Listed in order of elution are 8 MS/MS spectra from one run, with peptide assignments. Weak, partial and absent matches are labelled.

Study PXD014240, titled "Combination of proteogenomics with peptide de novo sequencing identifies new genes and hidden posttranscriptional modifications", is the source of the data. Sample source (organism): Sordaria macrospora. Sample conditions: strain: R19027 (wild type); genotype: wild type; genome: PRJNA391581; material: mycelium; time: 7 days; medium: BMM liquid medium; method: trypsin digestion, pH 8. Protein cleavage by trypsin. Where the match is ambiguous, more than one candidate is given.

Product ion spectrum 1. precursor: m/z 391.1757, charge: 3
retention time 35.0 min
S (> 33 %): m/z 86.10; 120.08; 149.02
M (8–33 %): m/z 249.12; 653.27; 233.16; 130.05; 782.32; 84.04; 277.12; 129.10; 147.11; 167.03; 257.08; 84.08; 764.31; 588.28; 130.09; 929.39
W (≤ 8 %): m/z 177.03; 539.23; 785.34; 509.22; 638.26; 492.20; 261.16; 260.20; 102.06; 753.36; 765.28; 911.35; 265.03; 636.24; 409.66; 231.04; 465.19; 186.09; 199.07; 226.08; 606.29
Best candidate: LFENC(+305.07)LK
Conf.: more likely than not, 75%
Could also be: something unlisted (less likely, 25%)
Fragment annotation:
84.08	imm. K-17
86.10	imm. L/I
102.06	imm. E
120.08	imm. F
129.10	y1-18
130.09	y1-17
147.11	y1
233.16	a2
249.12	int(FE-28)
260.20	y2
261.16	b2
277.12	int(FE)
764.31	y4-18
765.28	y4-17
782.32	y4

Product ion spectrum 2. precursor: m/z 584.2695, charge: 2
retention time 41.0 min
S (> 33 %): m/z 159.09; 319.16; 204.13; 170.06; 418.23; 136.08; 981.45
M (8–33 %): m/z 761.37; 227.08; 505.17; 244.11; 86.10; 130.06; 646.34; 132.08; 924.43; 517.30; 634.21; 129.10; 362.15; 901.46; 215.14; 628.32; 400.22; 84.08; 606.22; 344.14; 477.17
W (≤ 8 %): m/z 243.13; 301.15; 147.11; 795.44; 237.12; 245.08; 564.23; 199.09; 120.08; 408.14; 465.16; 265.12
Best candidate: WGYDEVVN(+0.98)GK
Conf.: almost certain, 99%
Elemental formula: C53H74N12O18 | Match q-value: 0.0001 | Residues the ladder does not order: none
Fragment annotation:
84.08	imm. K-17
129.10	y1-18
136.08	imm. Y
147.11	y1
159.09	imm. W
204.13	y2
244.11	b2
245.08	int(DE)
301.15	y3-18
319.16	y3
344.14	int(DEV)
400.22	y4-18
408.14	int(YDE)
418.23	y4
465.16	int(GYDE)
517.30	y5
628.32	y6-18
646.34	y6
761.37	y7
924.43	y8
981.45	y9

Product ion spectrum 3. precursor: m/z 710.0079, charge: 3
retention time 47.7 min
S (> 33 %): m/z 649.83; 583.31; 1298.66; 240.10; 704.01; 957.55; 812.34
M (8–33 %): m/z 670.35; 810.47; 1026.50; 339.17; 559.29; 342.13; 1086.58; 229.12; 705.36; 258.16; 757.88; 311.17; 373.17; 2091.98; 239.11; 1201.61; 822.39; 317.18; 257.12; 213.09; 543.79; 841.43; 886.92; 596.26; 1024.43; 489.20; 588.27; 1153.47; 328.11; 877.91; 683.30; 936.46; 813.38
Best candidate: QQVEESEPDEFVKPLED(-18.01)K
Conf.: more likely than not, 75%
Could also be: QQVEESEPDEFVKPLE(-18.01)DK (less likely, 10%); something unlisted (less likely, 15%)
Localization is not certain.
Fragment annotation for the first candidate:
213.09	int(PD)
229.12	int(VE)
239.11	b2-18
240.10	b2-17
257.12	b2
339.17	b3-17
342.13	int(EPD)
373.17	y3
489.20	int(PDEF)
543.79	y9^2+
583.31	y5
588.27	int(PDEFV)
596.26	b5-18
649.83	y11^2+
683.30	b6-18
704.01	precursor-18^3+
705.36	y12-18^2+
757.88	y13^2+
810.47	y7
812.34	b7-18
822.39	y14^2+
877.91	y15-18^2+
886.92	y15^2+
957.55	y8
1024.43	b9-18
1086.58	y9
1153.47	b10-18
1201.61	y10
1298.66	y11

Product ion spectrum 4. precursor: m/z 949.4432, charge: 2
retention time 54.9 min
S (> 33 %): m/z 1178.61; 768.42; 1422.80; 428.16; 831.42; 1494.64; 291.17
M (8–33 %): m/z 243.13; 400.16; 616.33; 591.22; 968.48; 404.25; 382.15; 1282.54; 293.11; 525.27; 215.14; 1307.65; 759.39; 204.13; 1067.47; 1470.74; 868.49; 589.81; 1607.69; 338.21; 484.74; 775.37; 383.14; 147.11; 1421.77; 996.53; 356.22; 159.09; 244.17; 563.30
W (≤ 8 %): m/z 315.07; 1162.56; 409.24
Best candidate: C(+57.02)N(-17.03)GIYEPIHGSAPDISGK
Conf.: more likely than not, 75%
Could also be: something unlisted (less likely, 25%)
Fragment annotation:
147.11	y1
204.13	y2
291.17	y3
293.11	int(YE)
315.07	b3
400.16	a4
404.25	y4
428.16	b4
484.74	y10^2+
563.30	int(PIHGSA)
589.81	y12^2+
591.22	b5
616.33	y6
831.42	y9
968.48	y10
1067.47	b9
1178.61	y12
1282.54	b12
1307.65	y13
1494.64	b14

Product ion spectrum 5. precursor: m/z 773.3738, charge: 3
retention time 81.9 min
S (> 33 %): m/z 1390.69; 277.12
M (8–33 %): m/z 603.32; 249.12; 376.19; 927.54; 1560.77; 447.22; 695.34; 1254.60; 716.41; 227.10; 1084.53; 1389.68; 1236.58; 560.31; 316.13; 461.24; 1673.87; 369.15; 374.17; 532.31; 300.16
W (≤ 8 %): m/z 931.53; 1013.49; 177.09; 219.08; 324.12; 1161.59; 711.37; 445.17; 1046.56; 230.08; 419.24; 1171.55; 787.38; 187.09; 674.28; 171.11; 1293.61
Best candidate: EAWEEIGLPMDDSKLPSPFR at M+1
Conf.: highly likely, 90%
Elemental formula: C104H157N25O33S | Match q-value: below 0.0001 | Residues the ladder does not order: E1-L8, P9-M10, S13-K14, P16-S17, P18-R20
Fragment annotation:
369.15	b3-18
419.24	y3
603.32	y5
695.34	y12^2+
716.41	y6
931.53	y8
1046.56	y9
1161.59	y10
1389.68	y12
1390.69	y12 isotope

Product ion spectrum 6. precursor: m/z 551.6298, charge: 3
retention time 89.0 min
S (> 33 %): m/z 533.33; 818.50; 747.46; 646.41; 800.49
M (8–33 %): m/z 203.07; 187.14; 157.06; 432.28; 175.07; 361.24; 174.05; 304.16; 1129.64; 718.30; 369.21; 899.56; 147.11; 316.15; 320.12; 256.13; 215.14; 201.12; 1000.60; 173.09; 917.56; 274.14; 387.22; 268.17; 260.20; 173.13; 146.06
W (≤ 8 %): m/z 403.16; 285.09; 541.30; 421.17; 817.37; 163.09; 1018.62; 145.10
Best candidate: SDLW(+3.99)ETVATITATIK
Conf.: highly likely, 90%
Elemental formula: C73H121N17O26 | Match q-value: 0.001 | Residues the ladder does not order: S1-D2, W4-E5
Fragment annotation:
145.10	int(AT-28)
147.11	y1
173.09	int(AT)
173.13	int(TV-28)
175.07	a2
187.14	int(TI-28)
201.12	int(TV)
203.07	b2
215.14	int(TI)
256.13	int(TAT-18)
260.20	y2
274.14	int(TAT)
304.16	int(LW(+3.99))
316.15	b3
320.12	int(W(+3.99)E)
361.24	y3
387.22	int(ATIT)
403.16	int(W(+3.99)ET-18)
421.17	int(W(+3.99)ET)
432.28	y4
533.33	y5
646.41	y6
718.30	b6-18
747.46	y7
800.49	y8-18
817.37	b7-18
818.50	y8
899.56	y9-18
917.56	y9
1000.60	y10-18
1018.62	y10
1129.64	y11-18

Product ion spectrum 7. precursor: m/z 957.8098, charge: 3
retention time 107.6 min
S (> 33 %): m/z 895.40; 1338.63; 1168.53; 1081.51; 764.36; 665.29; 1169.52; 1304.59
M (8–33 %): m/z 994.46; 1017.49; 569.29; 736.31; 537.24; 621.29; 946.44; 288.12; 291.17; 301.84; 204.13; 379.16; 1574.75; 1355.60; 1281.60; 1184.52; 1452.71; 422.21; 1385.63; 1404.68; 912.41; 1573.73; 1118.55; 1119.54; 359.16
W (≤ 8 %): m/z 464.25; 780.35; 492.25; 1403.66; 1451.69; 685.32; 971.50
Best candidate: YSQIEDP(+15.99)LATADVLGISSVMVQDMSGK at M+1
Conf.: highly likely, 90%
Elemental formula: C122H200N30O45S2 | Residues the ladder does not order: Y1-Q3, P7-V13, G26-K27
Fragment annotation:
204.13	y2
288.12	int(TAD)
291.17	y3
359.16	int(ATAD)
379.16	b3
422.21	y4
464.25	a4
492.25	b4
537.24	y5
621.29	b5
665.29	y6
736.31	b6
764.36	y7
895.40	y8
946.44	y19-17^2+
994.46	y9
1081.51	y10
1168.53	y11
1281.60	y12
1338.63	y13
1451.69	y14
1452.71	y14 isotope

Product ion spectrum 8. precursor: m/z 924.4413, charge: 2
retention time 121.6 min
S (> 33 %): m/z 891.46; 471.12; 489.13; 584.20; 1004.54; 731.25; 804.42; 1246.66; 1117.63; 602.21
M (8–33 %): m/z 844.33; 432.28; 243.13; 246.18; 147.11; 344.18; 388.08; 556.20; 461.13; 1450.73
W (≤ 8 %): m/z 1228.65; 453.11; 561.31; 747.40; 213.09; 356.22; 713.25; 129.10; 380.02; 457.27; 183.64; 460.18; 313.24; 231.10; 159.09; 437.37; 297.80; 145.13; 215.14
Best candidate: C(+39.99)DETLELLSGWESVVK
Conf.: more likely than not, 70%
Could also be: something unlisted (less likely, 30%)
Fragment annotation:
129.10	y1-18
147.11	y1
159.09	imm. W
213.09	int(ET-18)
215.14	int(TL)
231.10	int(ET)
243.13	int(LE)
246.18	y2
344.18	int(ETL)
356.22	int(LEL)
388.08	b3
432.28	y4
457.27	int(TLEL)
460.18	int(SGWE)
461.13	a4
471.12	b4-18
489.13	b4
561.31	y5
584.20	b5-18
602.21	b5
713.25	b6-18
731.25	b6
747.40	y6
804.42	y7
844.33	b7
891.46	y8
1004.54	y9
1117.63	y10
1228.65	y11-18
1246.66	y11